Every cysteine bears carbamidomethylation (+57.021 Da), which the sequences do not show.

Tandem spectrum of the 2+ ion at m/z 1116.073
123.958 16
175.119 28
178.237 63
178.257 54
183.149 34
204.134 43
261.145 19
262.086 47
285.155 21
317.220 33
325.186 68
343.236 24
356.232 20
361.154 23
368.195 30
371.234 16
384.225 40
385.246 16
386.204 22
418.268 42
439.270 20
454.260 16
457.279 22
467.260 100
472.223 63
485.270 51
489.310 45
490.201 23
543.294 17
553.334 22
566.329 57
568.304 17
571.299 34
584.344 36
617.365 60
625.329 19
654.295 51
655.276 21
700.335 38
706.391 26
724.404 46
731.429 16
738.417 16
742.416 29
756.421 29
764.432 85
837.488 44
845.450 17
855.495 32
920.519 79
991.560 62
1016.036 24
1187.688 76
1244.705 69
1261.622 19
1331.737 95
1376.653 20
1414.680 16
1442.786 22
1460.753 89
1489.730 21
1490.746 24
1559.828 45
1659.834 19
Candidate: EAPINM(ox)VESGPVAGVFGAATLGK, probability 99%
Chemical formula: C98H159N25O32S; Theoretical neutral mass: 2230.1304 Da; Intensity explained: 42%; Bonds covered: 12 of 22; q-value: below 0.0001; Observed mass: 2230.131 Da; Order taken from the database: E1-A2, P3-E8, P11-V12, G14-V15, G17-A18, G22-K23
Fragment annotation:
ion	m/z
y2+	204.134
y3+	317.220
int(PIN)	325.186
int(NM(ox)V)	361.154
y4+	418.268
int(PINM(ox))	472.223
y5+	489.310
int(NM(ox)VE)	490.201
y7+	617.365
b6-H2O+	654.295
b6-NH3+	655.276
int(PINM(ox)VE)	700.335
y8+	764.432
y10+	920.519
y11+	991.560
y21++	1016.036
y13+	1187.688
y14+	1244.705
y15+	1331.737

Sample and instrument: Species sampled: Moorella thermoacetica ATCC 39073. Sample details: strain: ATCC 39073. enzyme=trypsin. Instrument and fragmentation method: Orbitrap Fusion Lumos, HCD.